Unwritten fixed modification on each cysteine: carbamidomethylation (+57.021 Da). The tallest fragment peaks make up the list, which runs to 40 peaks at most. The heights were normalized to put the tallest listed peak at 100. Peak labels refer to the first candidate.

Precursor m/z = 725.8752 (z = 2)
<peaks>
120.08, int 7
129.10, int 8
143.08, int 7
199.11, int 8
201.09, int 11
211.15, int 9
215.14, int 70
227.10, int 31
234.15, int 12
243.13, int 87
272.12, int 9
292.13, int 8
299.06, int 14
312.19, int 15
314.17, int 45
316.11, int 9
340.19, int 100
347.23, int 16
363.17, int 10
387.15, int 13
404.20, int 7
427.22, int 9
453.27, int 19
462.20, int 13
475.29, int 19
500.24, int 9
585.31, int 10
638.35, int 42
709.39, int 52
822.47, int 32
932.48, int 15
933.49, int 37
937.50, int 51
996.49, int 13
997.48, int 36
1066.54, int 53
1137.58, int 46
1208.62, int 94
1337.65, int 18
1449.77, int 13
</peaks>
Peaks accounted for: {"y1-H2O": 129.10, "internal AA": 143.08, "internal EA": 201.09, "a2": 215.14, "y2": 234.15, "b2": 243.13, "internal EAA": 272.12, "internal YQ": 292.13, "b3": 314.17, "internal AED": 316.11, "y3": 347.23, "internal AYQ": 363.17, "internal AAED": 387.15, "y4": 475.29, "y5": 638.35, "y6": 709.39, "y7": 822.47, "y8": 937.50, "y9": 1066.54, "y10": 1137.58, "y11": 1208.62, "y12": 1337.65}
Putative peptide: IEAAEDIAYQLSK (confidence 0.99)
Mods: none
Chemical formula: C64H103N15O23
Theoretical neutral mass: 1449.7351 Da
Matched intensity: 66%
Cleavages seen: 11 of 12
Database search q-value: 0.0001

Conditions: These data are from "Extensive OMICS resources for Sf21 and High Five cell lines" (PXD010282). The study covers Spodoptera frugiperda and Trichoplusia ni. Experimental condition: strain: High Five; material: cells; extract: tryptic peptides, high pH reversed-phase prefractionated; method: MaxQuant Andromeda peak list, HCD FTMS. Digestion protease: trypsin. These are deconvoluted peaks, so an ion of higher charge, the precursor included, can appear at its 1+ m/z.